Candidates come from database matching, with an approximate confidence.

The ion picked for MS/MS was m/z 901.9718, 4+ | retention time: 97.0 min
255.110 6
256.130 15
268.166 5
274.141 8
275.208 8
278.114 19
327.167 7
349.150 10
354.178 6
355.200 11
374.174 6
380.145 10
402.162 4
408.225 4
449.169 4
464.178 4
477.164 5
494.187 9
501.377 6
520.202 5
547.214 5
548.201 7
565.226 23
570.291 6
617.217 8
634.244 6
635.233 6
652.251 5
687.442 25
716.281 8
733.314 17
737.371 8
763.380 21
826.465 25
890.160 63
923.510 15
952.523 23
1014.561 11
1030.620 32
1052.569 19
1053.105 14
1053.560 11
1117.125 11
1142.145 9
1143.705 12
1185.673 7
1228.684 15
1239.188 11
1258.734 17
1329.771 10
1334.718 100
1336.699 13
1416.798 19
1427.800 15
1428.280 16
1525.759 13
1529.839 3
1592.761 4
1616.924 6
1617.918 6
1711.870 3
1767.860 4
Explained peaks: y2 +KK 275.21; y4 +IL 501.38; y6 +GE 687.44; y9 +ETI 1030.62; y10 +I 1143.71; y11 +D 1258.73; y12 +A 1329.77; y13 +S 1416.80; y15 +SI 1616.92; y23 2+ 1228.68; y25 2+ +PD 1334.72; y25 3+ 890.16; y27 2+ +SV 1427.80; b3 +TDY 380.15; b4 +N 494.19; b5 +A 565.23; b6 +S 652.25; b4-NH3 477.16; b5-H2O 547.21; b5-NH3 548.20; b6-H2O 634.24; b6-NH3 635.23; b7-H2O 733.31; int SVS-H2O 256.13; int SVS 274.14; int YN 278.11; int YNA 349.15; int DYNA 464.18; y15 13C 1617.92
Putative IDs:
1) TDYNASVSVPDSSGPERILSISADIETIGEILKK [90%]
Modifications: none
Formula: C156H258N40O57
Calculated monoisotopic mass: 3603.8520 Da
Precursor mass error: +1.7 ppm
Bonds covered: 16 of 33
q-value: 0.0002
Observed mass: 3603.858 Da
Order not shown by the fragments: T1-Y3, S8-V9, P10-D11, S12-L19, S20-I21, E26-I28, G29-E30

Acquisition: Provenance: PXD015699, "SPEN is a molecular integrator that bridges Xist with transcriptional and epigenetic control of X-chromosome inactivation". Derived from Mus musculus. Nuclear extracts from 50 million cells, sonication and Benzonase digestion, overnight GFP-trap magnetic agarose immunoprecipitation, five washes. Protein digestion was performed with trypsin. Data were collected with HCD fragmentation on Q Exactive HF-X.